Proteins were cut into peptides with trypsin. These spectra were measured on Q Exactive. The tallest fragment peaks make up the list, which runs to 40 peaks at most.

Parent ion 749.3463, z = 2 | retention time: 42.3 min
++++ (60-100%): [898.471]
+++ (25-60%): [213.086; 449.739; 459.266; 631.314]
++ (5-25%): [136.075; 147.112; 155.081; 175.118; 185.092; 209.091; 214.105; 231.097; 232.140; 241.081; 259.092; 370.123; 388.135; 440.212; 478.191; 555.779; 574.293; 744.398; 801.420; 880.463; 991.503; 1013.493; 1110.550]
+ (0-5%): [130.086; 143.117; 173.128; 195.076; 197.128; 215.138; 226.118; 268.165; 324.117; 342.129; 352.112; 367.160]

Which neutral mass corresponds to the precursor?
The expression (m/z − 1.00728) × 2 evaluates to 1496.678 Da.

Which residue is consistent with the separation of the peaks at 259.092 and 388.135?
The gap comes to 129.043. The residue that fits is glutamate (E), residue mass 129.043.

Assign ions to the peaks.
175.118,y1
232.140,y2
459.266,y5
574.293,y6
631.314,y7
744.398,y8
801.420,y9
898.471,y10
449.739,y10++
1013.493,y11
1110.550,y12
555.779,y12++
259.092,b2
388.135,b3
241.081,b2-H2O
370.123,b3-H2O
231.097,a2
155.081,int. PG
185.092,int. PD-CO
213.086,int. PD
268.165,int. PGL
324.117,int. EPD-H2O
342.129,int. EPD
367.160,int. PDPG
440.212,int. PGLGN(deam)

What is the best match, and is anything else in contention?
EEEPDPGLGN(deam)GGLGR (high, 99%)